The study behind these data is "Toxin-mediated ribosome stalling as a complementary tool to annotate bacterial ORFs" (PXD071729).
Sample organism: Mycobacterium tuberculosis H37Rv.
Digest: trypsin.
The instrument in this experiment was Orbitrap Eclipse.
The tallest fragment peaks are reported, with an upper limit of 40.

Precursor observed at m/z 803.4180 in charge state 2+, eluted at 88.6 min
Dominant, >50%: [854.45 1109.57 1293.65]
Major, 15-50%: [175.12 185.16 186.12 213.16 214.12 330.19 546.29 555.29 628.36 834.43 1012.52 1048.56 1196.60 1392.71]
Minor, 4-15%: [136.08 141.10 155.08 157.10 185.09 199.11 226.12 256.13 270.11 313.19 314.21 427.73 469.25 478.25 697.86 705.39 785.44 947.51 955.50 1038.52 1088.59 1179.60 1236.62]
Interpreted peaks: 175.12 -> y1 +R; 705.39 -> y6; 834.43 -> y7 +E; 947.51 -> y8 +L; 1048.56 -> y9 +T; 1179.60 -> y10 +M; 1236.62 -> y11 +G; 1293.65 -> y12 +G; 1392.71 -> y13 +V; 214.12 -> b2 +NV; 313.19 -> b3 +V; 186.12 -> a2
Top hit: NVVGGMTLEQTLTSR - very high, 99%
Chemical formula: C66H116N20O24S
Calculated mass: 1604.8192 Da
Error: +1.4 ppm
Bonds covered: 9 of 14
Measured neutral mass: 1604.821 Da
Order not fixed by the main ion series: N1-V2, Q10-S14
Probable second peptide in the scan: IVTPSPGTPEGPWLR (2+), giving 213.16 -> b2; 314.21 -> b3; 628.36 -> y5; 854.45 -> y7; 955.50 -> y8; 1012.52 -> y9; 1109.57 -> y10; 1196.60 -> y11